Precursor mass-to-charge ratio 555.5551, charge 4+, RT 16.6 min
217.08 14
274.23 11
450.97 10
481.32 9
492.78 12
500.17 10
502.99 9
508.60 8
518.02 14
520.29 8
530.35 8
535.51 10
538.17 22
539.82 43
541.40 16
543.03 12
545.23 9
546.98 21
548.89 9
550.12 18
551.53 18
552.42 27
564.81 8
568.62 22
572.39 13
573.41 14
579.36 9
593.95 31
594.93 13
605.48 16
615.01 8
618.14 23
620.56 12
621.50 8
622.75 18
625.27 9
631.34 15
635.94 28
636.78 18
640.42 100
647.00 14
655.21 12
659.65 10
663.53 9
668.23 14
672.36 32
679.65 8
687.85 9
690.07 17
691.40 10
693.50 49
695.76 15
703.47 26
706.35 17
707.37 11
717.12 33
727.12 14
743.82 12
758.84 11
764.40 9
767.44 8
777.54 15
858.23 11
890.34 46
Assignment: AAGLKPTQAM(ox)VTKAAGQEFKR [confident]
PTMs: oxidation on M10
Theoretical neutral mass: 2218.1892 Da
Intensity explained: 18%
Bond coverage: 8 of 20
Protein: Myosin, essential light chain (mlc-3, P53014)
Observed mass: 2218.191 Da
Order not fixed by the main ion series: A2-K5, P6-Q8, T12-A15, G16-Q17, E18-R21
Peak identities: y4 at 579.36, y6 +GQ at 764.40, y10++ at 568.62, y11++ +V at 618.14, y12++ +M(ox) at 691.40, y13++ +A at 727.12, y16++ +PTQ at 890.34, y20+++ at 717.12, b8 at 767.44, b11++ +AM(ox)V at 543.03, b6-H2O at 520.29

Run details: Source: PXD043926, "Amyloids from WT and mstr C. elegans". This sample is of Caenorhabditis elegans origin. Sample conditions: strain: N2; genotype: wild type; material: whole worms; time: young adult; extract: amyloid enrichment (water-recovered, NaCl-precipitated insoluble fraction). Protein cleavage by trypsin. The mass spectrometer used was Orbitrap Fusion Lumos, with HCD as the fragmentation method. Expect fragment mass errors of up to 0.5 m/z.